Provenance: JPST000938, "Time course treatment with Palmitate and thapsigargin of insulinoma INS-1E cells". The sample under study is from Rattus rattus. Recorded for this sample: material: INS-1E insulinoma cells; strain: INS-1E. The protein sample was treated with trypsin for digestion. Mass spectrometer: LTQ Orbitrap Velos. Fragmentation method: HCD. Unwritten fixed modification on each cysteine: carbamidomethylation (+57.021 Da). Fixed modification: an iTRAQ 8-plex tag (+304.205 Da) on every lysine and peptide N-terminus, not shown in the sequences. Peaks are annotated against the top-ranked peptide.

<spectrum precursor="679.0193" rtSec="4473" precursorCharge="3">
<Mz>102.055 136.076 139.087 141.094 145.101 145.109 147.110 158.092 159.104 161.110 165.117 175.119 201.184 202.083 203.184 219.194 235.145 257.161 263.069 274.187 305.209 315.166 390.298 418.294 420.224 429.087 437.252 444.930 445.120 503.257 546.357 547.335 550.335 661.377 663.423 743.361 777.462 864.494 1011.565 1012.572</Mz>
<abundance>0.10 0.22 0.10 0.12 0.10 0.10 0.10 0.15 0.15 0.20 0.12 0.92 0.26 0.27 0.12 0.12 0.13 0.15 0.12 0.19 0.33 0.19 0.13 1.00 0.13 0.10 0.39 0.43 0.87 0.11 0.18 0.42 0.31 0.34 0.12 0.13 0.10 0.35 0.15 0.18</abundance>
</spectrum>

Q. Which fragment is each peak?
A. y1 +R 175.119, y2 +V 274.187, y3 +Y 437.252, y4 +L 550.335, y5 +L 663.423, y6 +N 777.462, y7 +S 864.494, y8 +F 1011.565, b1 +I 418.294, b2 +E 547.335, b3 +N 661.377, y1-NH3 158.092, y2-NH3 257.161, y3-NH3 420.224, a1 390.298, int. SN 202.083, int. M[Oxidation]D 263.069, int. SNL 315.166, imm. E 102.055, imm. Y 136.076, tag ion 305.209, y8 M+1 1012.572

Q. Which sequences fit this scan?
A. IENM[Oxidation]DTFSNLLYVR, almost certain, 99%

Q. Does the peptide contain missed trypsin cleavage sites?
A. No site was missed.

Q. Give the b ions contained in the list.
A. b1, b2 and b3.

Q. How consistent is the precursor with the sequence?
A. Theory gives m/z 679.0206; the error is then -1.9 ppm.

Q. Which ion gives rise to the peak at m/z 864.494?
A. The peak at m/z 864.494 is assigned to y7, which represents the last 7 residues (SNLLYVR), charge 1+.